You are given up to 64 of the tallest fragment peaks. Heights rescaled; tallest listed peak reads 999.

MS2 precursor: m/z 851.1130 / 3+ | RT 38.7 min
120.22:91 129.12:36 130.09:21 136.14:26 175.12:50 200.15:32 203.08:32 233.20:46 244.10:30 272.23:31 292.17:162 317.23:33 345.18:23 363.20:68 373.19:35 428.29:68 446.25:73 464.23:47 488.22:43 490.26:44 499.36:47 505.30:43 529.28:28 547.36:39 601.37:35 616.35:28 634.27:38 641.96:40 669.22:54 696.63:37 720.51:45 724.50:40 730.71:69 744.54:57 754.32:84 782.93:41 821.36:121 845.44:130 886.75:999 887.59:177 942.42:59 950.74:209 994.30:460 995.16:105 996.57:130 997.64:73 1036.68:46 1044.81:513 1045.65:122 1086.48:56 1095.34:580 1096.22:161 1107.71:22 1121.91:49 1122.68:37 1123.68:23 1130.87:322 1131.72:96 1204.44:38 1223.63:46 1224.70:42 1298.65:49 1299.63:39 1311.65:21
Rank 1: SGFATTSQPGPR[+28.0313]LPFIQHSQNPR 85%; or another sequence or form 15%
Mods: dimethylation on R12 | Molecular formula: C113H175N35O33 | Backbone bonds with an ion: 12 of 22 | Order not shown by the fragments: S1-G2, P9-L13, P14-F15, I16-H18, S19-N21
Interpreted peaks:
ion	m/z
imm F	120.22
y1	175.12
y2	272.23
b3	292.17
b4-H2O	345.18
b4	363.20
b5	464.23
y8++	490.26
y5	601.37
y20+++	754.32
precursor-H2O+++	845.44
y15++	886.75
y16++	950.74
y17++	994.30
y18++	1044.81
y19++	1095.34
y20++	1130.87
y21++	1204.44
y10	1223.63
y10 isotope	1224.70

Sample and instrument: Sample from Mus musculus. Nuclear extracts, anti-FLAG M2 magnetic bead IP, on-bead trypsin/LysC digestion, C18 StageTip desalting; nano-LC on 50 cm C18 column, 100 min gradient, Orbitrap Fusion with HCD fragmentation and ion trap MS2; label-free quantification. Protease for the digest: trypsin. Mass spectrometer: Orbitrap Fusion. Fragmentation method: HCD. MS2 resolution: low (0.5 m/z tolerance).